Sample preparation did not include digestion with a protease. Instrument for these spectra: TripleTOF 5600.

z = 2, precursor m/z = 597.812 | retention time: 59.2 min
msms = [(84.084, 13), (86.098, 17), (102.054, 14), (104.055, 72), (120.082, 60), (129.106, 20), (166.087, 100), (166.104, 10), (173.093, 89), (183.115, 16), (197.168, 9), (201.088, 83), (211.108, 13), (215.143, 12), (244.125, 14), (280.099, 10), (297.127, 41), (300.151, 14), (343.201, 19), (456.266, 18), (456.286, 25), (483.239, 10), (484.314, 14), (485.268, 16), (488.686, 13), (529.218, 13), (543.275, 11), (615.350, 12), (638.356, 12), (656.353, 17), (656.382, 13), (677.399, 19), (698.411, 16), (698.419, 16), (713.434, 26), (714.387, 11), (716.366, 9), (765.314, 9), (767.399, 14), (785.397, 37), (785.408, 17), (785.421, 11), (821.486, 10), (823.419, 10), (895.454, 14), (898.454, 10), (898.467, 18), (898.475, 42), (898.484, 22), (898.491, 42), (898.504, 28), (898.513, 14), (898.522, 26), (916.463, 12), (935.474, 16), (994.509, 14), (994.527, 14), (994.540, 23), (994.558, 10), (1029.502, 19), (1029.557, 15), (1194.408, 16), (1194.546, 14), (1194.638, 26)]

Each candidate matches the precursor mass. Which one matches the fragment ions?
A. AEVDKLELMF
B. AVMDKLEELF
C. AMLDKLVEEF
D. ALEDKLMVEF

Chosen: A (AEVDKLELMF). b and y ion matches: 10 for A, 1 for B, 1 for C and 1 for D.

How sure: near certain, 99%
Fragment ions: y1 +F (166.087), y2 +M (297.127), y7 (895.454), y8 +V (994.527), b2 +AE (201.088), b3 +V (300.151), b5 +DK (543.275), b6 +L (656.353), b7 +E (785.408), b8 +L (898.491), b6-H2O (638.356), b7-H2O (767.399), a2 (173.093), int. KLEL (484.314), Imm-L/I (86.098), Imm-E (102.054), Imm-M (104.055), Imm-F (120.082)